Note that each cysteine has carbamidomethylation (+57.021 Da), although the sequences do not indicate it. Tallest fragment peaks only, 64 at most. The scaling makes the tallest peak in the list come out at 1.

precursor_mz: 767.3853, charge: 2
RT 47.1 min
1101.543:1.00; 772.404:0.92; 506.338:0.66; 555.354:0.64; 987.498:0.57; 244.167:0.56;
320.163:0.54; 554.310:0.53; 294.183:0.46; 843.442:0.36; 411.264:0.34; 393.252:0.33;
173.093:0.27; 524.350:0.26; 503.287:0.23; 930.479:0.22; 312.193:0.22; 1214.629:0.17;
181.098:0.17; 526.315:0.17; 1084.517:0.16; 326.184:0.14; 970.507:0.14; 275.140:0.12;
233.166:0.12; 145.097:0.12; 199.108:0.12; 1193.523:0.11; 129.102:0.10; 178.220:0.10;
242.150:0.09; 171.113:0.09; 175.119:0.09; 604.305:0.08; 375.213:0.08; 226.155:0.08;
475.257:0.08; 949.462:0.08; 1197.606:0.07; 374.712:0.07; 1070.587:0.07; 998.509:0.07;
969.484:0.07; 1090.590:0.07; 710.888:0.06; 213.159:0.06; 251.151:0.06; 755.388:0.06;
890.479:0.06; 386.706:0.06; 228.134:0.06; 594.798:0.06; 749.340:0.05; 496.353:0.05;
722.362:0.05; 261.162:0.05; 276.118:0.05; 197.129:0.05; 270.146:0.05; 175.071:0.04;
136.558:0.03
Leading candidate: TAFINGSAPAEVNSR
Chance of being right: 99%
Modifications: none | Formula: C65H104N20O23 | Monoisotopic mass: 1532.7583 Da | Mass error: -1.5 ppm | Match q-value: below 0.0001 | Taxon: Homo sapiens | Observed mass: 1532.756 Da | Residues the ladder does not order: T1-A2, G6-S7, P9-A10, E11-S14
Peak labels: 145.097 -> a2 | 173.093 -> b2 | 175.119 -> y1 | 233.166 -> int. FI-CO | 261.162 -> int. FI | 320.163 -> b3 | 386.706 -> y7²⁺ | 772.404 -> y7 | 843.442 -> y8 | 930.479 -> b10 | 969.484 -> y10-H2O | 987.498 -> y10 | 1084.517 -> y11-NH3 | 1101.543 -> y11 | 1197.606 -> y12-NH3 | 1214.629 -> y12

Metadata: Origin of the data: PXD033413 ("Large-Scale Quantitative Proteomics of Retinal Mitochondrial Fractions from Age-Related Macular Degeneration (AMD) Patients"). Sample source (organism): Homo sapiens. Recorded for this sample: material: retinal pigment epithelium, organelle-enriched fraction; clinical group: no AMD (Minnesota Grading System stage 1). The proteins had been digested by trypsin. MS/MS acquired on Orbitrap Fusion Lumos.